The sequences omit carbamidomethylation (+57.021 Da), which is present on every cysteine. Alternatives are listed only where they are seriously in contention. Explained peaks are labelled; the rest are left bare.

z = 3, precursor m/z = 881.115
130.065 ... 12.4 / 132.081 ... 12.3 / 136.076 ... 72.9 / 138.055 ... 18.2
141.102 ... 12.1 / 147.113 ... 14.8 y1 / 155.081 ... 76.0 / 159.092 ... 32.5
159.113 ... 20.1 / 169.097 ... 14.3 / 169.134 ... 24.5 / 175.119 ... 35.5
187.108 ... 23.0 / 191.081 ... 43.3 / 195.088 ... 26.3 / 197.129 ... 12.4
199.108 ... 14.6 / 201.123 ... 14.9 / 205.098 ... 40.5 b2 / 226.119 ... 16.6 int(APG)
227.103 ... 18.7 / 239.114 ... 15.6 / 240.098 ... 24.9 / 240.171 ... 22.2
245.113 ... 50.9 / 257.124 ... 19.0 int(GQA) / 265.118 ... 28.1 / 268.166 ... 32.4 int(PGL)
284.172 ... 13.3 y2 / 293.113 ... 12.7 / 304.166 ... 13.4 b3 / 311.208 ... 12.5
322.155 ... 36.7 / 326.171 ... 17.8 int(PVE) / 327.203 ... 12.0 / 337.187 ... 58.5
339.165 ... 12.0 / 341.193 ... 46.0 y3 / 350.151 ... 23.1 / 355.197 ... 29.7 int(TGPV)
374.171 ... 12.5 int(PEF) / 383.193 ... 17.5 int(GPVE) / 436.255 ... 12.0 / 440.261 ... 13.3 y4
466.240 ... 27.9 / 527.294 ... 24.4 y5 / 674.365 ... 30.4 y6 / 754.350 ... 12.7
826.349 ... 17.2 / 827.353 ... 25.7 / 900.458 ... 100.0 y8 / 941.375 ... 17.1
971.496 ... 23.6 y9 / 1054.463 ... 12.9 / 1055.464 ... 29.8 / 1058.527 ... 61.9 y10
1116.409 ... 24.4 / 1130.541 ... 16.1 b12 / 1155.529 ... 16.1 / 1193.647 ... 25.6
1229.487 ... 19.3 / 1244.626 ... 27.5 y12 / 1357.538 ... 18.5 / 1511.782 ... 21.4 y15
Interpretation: FGVSTGPVEGQAPGLSVSAPEFSVGHK, 99%
Modifications: none | Formula: C118H181N31O38 | Bonds covered: 13 of 26 | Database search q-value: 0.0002 | Organism: Equus caballus | Neutral mass: 2640.323 Da

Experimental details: Species of origin: Equus caballus. The sample: material: synovial fluid; health: healthy; collection: post mortem, abattoir; extract: ProteoMiner low-abundance protein enrichment, on-bead tryptic digest. Digest: trypsin. Which instrument? Q Exactive.